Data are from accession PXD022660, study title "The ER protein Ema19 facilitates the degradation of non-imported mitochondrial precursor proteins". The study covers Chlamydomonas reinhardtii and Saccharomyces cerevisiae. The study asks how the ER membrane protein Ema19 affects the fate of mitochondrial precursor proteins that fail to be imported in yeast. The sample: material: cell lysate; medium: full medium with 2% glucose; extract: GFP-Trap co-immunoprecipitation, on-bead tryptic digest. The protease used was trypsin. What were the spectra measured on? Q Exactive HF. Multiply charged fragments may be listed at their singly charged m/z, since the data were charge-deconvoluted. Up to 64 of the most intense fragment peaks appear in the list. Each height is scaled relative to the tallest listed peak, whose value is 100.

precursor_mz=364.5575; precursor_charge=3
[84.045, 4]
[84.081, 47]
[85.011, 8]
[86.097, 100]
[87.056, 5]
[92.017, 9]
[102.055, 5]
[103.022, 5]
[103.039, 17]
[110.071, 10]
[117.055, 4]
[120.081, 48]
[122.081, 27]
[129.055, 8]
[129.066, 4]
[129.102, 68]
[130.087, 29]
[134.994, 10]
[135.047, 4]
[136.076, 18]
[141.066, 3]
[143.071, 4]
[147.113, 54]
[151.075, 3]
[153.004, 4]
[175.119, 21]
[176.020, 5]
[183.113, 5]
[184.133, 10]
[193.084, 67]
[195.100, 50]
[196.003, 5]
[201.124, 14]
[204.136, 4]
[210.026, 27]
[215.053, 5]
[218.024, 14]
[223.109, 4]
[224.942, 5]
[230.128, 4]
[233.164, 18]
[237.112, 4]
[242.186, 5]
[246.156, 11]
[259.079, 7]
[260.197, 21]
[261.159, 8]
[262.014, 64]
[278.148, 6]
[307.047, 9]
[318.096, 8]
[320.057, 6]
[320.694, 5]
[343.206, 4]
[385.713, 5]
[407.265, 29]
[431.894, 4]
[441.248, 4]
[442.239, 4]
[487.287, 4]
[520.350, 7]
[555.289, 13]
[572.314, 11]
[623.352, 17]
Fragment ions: 147.113 (y1); 260.197 (y2); 407.265 (y3); 204.136 (y3^2); 520.350 (y4); 129.102 (b2^2); 572.314 (b6); 343.206 (b7^2); 130.087 (y1-17); 242.186 (y2-18); 441.248 (b5-17); 555.289 (b6-17); 278.148 (b6-17^2); 84.081 (imm. K-17); 86.097 (imm. L/I); 87.056 (imm. N); 120.081 (imm. F)
Ranked matches:
* KKGSGNIFIK 98%
Modifications: none | Formula: C50H86N14O13 | Mass error: +0.7 ppm | Explained intensity: 45% | Protein: Polyadenylate-binding protein, cytoplasmic and nuclear (PAB1, P04147) | Protein positions: 122-131 | Neutral mass: 1090.651 Da | Order not shown by the fragments: G3-N6